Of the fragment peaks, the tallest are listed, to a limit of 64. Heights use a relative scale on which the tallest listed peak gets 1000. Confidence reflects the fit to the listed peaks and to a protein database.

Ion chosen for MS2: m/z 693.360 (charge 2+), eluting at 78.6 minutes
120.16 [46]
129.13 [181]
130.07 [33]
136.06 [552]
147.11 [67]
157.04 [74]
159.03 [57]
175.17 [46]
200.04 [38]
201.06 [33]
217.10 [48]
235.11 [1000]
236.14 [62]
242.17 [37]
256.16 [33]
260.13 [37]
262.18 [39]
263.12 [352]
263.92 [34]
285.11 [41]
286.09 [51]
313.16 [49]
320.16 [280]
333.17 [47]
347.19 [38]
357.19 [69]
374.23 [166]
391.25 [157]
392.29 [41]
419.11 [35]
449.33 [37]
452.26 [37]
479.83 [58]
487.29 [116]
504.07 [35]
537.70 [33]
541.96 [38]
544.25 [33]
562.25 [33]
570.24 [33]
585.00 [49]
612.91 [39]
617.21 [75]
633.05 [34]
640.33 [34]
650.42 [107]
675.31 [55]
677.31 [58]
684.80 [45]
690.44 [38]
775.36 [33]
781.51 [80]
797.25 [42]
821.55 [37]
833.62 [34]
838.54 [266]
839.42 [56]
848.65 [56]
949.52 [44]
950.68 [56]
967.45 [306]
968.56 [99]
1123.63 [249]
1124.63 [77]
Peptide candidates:
#1 YVGVEGMYLNIK	0.99
Modified residues: none; Backbone bonds with an ion: 10 of 11; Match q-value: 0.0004; Order taken from the database: Y1-V2
Annotation: y1-H2O (129.13), y1 (147.11), a2 (235.11), y2-H2O (242.17), y2 (260.13), b2 (263.12), b3 (320.16), y3-NH3 (357.19), y3 (374.23), a4 or y6²⁺ (391.25), y4 (487.29), y10²⁺ (562.25), y5 (650.42), y6 (781.51), y7 (838.54), y7 isotope (839.42), y8-H2O (949.52), y8 (967.45), y8 isotope (968.56), y10 (1123.63), y10 isotope (1124.63)

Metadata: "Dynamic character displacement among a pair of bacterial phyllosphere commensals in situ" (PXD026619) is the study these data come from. Species in the dataset: Rhizobium sp. Leaf68 and Sphingomonas sp. Leaf257. The peptides result from digestion with trypsin. Spectra were acquired by HCD fragmentation; the instrument was Orbitrap Fusion. Fragment masses are of low resolution, good to about 0.5 m/z.